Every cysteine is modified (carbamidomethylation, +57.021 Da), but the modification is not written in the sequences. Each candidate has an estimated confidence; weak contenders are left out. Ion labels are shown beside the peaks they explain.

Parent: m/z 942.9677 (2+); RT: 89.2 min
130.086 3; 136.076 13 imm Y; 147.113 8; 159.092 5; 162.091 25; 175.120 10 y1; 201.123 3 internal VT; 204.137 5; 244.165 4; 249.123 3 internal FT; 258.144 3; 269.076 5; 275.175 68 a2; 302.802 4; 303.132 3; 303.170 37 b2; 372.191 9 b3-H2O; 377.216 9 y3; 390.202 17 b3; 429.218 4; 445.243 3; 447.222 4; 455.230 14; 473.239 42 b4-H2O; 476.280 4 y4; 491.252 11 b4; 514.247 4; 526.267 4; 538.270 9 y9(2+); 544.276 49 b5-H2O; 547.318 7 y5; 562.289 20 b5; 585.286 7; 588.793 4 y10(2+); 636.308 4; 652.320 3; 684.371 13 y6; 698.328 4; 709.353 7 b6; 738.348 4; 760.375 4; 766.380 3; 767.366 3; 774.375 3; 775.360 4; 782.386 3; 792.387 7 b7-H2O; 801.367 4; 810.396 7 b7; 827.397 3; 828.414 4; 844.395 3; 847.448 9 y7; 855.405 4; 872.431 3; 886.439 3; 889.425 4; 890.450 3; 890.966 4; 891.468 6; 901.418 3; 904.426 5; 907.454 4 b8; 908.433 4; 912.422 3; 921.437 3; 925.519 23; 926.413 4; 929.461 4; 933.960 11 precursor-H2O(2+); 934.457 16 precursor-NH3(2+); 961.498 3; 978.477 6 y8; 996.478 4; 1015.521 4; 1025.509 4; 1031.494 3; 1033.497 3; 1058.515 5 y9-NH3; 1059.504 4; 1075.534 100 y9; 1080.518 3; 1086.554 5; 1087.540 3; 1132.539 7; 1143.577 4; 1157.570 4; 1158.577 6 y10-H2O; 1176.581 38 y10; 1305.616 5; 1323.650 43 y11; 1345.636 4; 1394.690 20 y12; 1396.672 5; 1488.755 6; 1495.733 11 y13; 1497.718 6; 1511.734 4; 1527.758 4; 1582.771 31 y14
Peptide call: [+26.0157]-IYSTAFTPMYHAVTTR
Estimated probability: 90%
Could also be: -
PTMs: an acetaldehyde adduct on the N-terminus
Calculated mass: 1883.9240 Da
Precursor error: -1.7 ppm
Bonds covered: 13 of 15
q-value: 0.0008
Measured neutral mass: 1883.921 Da
Order not fixed by the main ion series: I1-Y2

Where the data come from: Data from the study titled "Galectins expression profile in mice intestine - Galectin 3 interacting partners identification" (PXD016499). The specimen is from Mus musculus. Recorded for this sample: strain: C57BL/6; material: jejunum enterocytes. Protease: trypsin. Spectra were acquired by HCD fragmentation.